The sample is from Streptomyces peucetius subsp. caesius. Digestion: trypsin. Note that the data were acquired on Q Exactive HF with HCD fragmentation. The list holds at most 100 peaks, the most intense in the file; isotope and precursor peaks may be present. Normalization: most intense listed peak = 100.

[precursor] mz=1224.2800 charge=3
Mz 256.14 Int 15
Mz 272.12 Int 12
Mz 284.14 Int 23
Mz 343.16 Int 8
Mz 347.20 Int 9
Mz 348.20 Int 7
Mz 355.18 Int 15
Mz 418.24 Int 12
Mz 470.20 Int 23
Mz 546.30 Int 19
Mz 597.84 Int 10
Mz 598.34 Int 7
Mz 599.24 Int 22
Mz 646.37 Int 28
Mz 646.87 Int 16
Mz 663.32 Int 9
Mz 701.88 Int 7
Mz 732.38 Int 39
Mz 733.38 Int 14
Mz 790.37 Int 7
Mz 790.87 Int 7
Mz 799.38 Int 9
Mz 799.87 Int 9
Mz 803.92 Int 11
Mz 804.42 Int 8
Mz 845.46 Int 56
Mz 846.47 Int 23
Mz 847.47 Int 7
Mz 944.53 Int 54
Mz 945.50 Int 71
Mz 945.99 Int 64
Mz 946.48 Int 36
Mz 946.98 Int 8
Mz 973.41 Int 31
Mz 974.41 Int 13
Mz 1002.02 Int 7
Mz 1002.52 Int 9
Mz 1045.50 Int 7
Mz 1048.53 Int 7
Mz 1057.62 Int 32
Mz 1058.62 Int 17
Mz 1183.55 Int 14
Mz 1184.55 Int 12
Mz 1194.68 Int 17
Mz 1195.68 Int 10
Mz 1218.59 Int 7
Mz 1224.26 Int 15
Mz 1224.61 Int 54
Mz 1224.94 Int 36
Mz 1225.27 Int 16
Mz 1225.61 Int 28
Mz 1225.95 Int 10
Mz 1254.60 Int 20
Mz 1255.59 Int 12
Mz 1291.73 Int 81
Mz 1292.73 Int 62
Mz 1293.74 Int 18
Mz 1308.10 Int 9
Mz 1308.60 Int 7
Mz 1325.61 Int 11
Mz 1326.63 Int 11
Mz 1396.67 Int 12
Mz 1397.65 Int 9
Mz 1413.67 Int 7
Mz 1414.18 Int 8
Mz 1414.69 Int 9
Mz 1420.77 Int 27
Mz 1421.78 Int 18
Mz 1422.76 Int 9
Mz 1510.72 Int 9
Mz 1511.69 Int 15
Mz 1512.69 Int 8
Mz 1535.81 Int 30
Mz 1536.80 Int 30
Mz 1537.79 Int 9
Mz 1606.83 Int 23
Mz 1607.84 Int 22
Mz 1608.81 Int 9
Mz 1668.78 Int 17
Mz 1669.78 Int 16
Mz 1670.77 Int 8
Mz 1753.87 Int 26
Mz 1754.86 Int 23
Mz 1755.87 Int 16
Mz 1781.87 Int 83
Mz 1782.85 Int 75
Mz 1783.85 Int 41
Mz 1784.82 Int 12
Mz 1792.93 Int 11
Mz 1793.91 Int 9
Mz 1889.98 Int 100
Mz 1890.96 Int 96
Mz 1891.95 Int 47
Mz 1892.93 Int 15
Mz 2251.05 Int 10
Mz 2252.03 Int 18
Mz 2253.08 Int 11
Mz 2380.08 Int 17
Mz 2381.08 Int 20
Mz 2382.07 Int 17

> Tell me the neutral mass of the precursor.
By the relation M = (m/z − 1.00728) × 3, M is 3669.818 Da.

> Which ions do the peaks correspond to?
y3+ (347.20), y4+ (418.24), y5+ (546.30), y6+ (732.38), y7+ (845.46), y8+ (944.53), y9+ (1057.62), y10+ (1194.68), y10++ (597.84), y11+ (1291.73), y11++ (646.37), y12+ (1420.77), y13+ (1535.81), y14+ (1606.83), y14++ (803.92), y15+ (1792.93), y16+ (1889.98), y16++ (945.50), y17++ (1002.02), b3+ (272.12), b4+ (343.16), b10+ (973.41), b12+ (1183.55), b13+ (1254.60), b14+ (1325.61), b14++ (663.32), b15+ (1396.67), b16+ (1510.72), b17++ (799.38), b18+ (1668.78), b19+ (1781.87), b23+ (2251.05), b24+ (2380.08), b28++ (1413.67), y12-H2O++ (701.88), b17-H2O++ (790.37), a19+ (1753.87), prec-NH3+++ (1218.59), PW-CO internal (256.14), PW internal (284.14), PHL internal (348.20), PWA internal (355.18), PWAD internal (470.20), PWADE internal (599.24), y10++ iso1 (598.34), y11++ iso1 (646.87), b17-H2O++ iso1 (790.87), y14++ iso1 (804.42), y7+ iso1 (846.47), y7+ iso2 (847.47), b10+ iso1 (974.41), y17++ iso1 (1002.52), y9+ iso1 (1058.62), b12+ iso1 (1184.55), y10+ iso1 (1195.68), y11+ iso1 (1292.73), y11+ iso2 (1293.74), y12+ iso1 (1421.78), y13+ iso1 (1536.80), y14+ iso1 (1607.84), b18+ iso1 (1669.78), b18+ iso2 (1670.77), a19+ iso1 (1754.86), a19+ iso2 (1755.87), b23+ iso1 (2252.03), b24+ iso1 (2381.08), b24+ iso2 (2382.07)

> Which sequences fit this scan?
AAEAADC[Carbamidomethyl]AGRPLAAANSALPWADEPHLVLWQAATR
Confidence in the match: secure

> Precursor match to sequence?
The calculated m/z is 1224.2776, so the error is +1.9 ppm.

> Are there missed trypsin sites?
None were missed.